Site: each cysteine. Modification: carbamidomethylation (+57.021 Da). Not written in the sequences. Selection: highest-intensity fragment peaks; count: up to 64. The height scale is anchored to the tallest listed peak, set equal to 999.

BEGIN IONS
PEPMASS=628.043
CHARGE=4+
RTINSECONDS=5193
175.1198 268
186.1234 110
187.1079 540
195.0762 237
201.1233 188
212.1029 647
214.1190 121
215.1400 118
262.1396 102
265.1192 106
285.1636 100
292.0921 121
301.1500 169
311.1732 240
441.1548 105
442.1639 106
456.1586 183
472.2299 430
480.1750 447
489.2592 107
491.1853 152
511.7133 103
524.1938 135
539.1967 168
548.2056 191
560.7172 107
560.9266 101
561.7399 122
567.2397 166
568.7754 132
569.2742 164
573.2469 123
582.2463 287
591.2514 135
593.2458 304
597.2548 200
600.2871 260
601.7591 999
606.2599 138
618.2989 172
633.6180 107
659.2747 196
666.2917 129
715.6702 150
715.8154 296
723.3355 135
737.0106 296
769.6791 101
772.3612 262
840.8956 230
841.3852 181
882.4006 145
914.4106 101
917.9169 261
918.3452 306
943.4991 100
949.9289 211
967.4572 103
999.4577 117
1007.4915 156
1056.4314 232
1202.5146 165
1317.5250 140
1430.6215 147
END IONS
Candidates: no confident match
Neutral mass: 2508.143 Da

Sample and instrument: Organisms in this study: Caenorhabditis elegans and Homo sapiens. Digest: trypsin. Acquisition: HCD on Q Exactive HF.